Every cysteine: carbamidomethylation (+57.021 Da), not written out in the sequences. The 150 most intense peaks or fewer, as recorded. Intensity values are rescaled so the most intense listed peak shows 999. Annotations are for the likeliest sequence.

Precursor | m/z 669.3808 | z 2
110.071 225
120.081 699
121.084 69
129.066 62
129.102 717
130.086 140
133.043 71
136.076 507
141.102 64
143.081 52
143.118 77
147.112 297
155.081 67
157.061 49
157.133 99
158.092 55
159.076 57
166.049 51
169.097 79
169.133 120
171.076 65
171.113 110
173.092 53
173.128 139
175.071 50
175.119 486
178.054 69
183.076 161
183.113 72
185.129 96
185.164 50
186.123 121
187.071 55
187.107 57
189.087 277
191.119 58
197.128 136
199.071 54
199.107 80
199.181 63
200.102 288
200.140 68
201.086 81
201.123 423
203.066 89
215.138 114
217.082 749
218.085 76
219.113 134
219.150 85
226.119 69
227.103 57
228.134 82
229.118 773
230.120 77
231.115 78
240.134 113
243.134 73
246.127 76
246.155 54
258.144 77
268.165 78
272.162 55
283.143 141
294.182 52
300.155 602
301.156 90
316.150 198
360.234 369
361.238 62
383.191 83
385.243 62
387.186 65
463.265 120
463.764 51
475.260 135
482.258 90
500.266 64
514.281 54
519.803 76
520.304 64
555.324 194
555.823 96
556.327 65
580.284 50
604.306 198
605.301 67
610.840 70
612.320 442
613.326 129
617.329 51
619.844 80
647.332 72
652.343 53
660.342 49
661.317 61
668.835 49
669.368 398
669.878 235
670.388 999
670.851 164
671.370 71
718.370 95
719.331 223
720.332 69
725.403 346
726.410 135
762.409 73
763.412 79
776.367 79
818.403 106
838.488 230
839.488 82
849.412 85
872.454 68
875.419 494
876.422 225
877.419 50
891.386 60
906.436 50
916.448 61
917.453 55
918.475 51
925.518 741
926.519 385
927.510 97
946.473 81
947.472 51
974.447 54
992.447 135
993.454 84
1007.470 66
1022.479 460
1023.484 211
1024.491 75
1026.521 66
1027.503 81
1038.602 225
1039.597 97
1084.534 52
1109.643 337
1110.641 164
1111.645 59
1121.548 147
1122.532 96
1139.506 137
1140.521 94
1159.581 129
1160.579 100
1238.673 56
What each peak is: 175.119 [y1 +R], 360.234 [y3 +GK], 475.260 [y4 +D], 612.320 [y5 +H], 725.403 [y6 +I], 838.488 [y7 +L], 925.518 [y8 +S], 463.265 [y8++], 1038.602 [y9 +L], 519.803 [y9++], 1109.643 [y10 +A], 555.324 [y10++], 1238.673 [y11 +E], 619.844 [y11++], 229.118 [b2 +VE], 300.155 [b3 +A], 500.266 [b5 +LS], 158.092 [y1-NH3], 610.840 [y11-H2O++], 482.258 [b5-H2O], 201.123 [a2], 272.162 [a3], 385.243 [int ALSL], 110.071 [immonium H], 230.120 [b2 13C], 301.156 [b3 13C], 361.238 [y3 13C], 463.764 [y8++ 13C], 520.304 [y9++ 13C], 555.823 [y10++ 13C], 556.327 [y10++ 13C2], 613.326 [y5 13C], 726.410 [y6 13C], 839.488 [y7 13C], 926.519 [y8 13C], 1039.597 [y9 13C], 1110.641 [y10 13C], 1111.645 [y10 13C2]
Interpretation: VEALSLIHDGKR
Confidence: firm, 99%
Close rivals: none in contention
Mods: none | Elemental formula: C58H100N18O18 | Intensity explained: 35% | Neutral mass: 1336.747 Da | Stretches of unproven order: G10-K11

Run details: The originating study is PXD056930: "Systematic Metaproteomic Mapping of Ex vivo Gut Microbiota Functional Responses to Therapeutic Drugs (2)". Sample conditions: organism: human gut metagenome; material: feces (ex vivo cultured gut microbiota). Cleavage enzyme: trypsin. The measurements used Orbitrap Exploris 480 as the mass spectrometer and HCD for fragmentation.